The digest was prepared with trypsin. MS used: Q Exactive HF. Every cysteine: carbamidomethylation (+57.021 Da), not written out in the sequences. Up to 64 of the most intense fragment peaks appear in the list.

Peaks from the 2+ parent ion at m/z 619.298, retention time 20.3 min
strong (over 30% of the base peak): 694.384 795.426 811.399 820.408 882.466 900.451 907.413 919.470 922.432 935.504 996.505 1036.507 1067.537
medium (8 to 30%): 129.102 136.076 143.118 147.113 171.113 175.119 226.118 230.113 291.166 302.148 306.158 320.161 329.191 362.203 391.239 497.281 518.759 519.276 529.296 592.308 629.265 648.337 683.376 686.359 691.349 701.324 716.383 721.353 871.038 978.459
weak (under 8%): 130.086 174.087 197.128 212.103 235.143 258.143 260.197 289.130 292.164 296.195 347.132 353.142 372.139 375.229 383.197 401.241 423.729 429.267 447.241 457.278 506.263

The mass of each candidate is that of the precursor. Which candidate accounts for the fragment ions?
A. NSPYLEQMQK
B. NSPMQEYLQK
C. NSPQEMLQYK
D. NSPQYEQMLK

Choice D (NSPQYEQMLK). A count of matched b and y ions gives 3 for A, 3 for B, 4 for C and 7 for D.

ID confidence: 99%
Fragment ions:
mz,ion
129.102,y1-H2O
130.086,y1-NH3
136.076,imm. Y
147.113,y1
174.087,a2
260.197,y2
391.239,y3
518.759,y8++
648.337,y5
811.399,y6
922.432,y7-NH3
1036.507,y8